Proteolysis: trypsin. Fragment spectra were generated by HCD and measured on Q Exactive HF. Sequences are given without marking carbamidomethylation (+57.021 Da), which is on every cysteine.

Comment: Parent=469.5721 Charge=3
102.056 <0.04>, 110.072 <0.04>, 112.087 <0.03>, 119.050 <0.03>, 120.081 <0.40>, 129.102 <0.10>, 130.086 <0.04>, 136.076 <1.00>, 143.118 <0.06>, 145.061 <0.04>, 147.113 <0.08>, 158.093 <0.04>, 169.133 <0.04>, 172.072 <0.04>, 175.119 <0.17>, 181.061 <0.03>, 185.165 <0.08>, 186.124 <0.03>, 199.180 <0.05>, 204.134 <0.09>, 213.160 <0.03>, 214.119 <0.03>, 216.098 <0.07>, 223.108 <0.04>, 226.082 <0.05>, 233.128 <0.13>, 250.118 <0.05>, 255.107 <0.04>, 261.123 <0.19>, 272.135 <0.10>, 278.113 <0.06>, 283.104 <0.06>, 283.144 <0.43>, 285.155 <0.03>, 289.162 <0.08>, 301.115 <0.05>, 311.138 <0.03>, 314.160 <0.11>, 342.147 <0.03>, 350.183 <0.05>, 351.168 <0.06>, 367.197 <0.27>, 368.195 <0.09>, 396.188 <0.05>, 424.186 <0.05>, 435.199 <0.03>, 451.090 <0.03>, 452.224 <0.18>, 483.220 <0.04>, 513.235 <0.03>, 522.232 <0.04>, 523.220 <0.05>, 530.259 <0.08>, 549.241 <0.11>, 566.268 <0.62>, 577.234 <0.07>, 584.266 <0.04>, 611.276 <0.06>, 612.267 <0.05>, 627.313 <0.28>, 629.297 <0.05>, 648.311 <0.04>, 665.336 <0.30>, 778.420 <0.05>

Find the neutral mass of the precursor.
With 1.00728 as the proton mass, (m/z − 1.00728) × 3 = 1405.694 Da.

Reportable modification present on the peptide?
The answer is no.

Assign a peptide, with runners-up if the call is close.
ENGISGALVNYNR
Estimated probability: 99%
Alternatives: none close

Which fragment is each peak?
a_1 102.056, imm. R-NH3 112.087, imm. Y 136.076, internal SG 145.061, y_1-NH3 158.093, internal NG 172.072, y_1 175.119, internal LV-CO 185.165, internal VN-CO 186.124, internal LV 213.160, internal VN 214.119, a_2 216.098, b_2-H2O 226.082, internal NY-CO 250.118, y_2-NH3 272.135, internal NY 278.113, b_3-H2O 283.104, internal NGI 285.155, y_2 289.162, b_3 301.115, b_4-H2O 396.188, y_3-NH3 435.199, y_3 452.224, b_5-H2O 483.220, y_4-NH3 549.241, y_4 566.268, b_7-H2O 611.276, b_7-NH3 612.267, y_5-NH3 648.311, y_5 665.336, y_6 778.420

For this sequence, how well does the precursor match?
Error in ppm: -0.4 (calculated m/z 469.5723).

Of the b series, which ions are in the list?
b3.